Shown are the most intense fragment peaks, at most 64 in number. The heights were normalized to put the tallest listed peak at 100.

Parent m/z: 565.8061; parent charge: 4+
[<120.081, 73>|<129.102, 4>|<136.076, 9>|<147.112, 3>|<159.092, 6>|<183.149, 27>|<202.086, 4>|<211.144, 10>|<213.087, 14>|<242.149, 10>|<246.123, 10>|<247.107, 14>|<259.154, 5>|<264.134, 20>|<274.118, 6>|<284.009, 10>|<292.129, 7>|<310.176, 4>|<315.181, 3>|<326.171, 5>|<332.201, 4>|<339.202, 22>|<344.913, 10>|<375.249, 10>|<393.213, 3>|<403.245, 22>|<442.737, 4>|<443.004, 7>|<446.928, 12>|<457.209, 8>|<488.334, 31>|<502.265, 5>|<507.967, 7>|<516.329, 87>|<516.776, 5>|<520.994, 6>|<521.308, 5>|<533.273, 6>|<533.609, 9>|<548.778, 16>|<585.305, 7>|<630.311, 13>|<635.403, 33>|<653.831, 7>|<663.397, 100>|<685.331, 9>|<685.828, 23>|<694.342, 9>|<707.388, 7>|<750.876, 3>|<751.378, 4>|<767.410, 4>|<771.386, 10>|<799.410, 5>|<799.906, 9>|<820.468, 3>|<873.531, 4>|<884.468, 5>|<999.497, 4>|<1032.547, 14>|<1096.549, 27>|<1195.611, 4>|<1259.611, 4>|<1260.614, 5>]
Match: RFVIFPIQYPDIWKM[Oxidation]YK
Estimated confidence: 0.99
Modified residues: oxidation on M15; Molecular formula: C112H162N24O24S; Intensity explained: 87%; Organism: Homo sapiens; Precursor neutral mass: 2259.195 Da; Stretches of unproven order: R1-V3
Matched peaks: 147.112 y1, 310.176 y2, 457.209 y3, 585.305 y4, 771.386 y5, 884.468 y6, 442.737 y6 2+, 999.497 y7, 1096.549 y8, 548.778 y8 2+, 1259.611 y9, 630.311 y9 2+, 694.342 y10 2+, 750.876 y11 2+, 799.410 y12 2+, 533.273 y12 3+, 403.245 b3, 516.329 b4, 663.397 b5, 332.201 b5 2+, 873.531 b7, 129.102 y1-H2O, 393.213 y3-CH4SO, 521.308 y4-CH4SO, 707.388 y5-CH4SO, 820.468 y6-CH4SO, 1032.547 y8-CH4SO, 516.776 y8-CH4SO 2+, 1195.611 y9-CH4SO, 685.331 y10-H2O 2+, 685.828 y10-NH3 2+, 767.410 y12-CH4SO 2+, 375.249 a3, 488.334 a4, 635.403 a5, 183.149 internal PI-CO, 211.144 internal PI, 213.087 internal PD, 242.149 internal IQ, 264.134 internal QY-CO, 292.129 internal QY, 315.181 internal WK, 326.171 internal PDI, 339.202 internal PIQ, 502.265 internal PIQY, 120.081 imm(F), 136.076 imm(Y), 159.092 imm(W), 533.609 y12 3+ isotope, 751.378 y11 2+ isotope, 1260.614 y9 isotope

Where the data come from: The sample material stems from Homo sapiens. Proteins were subjected to digestion with trypsin. Fragmentation mode: HCD.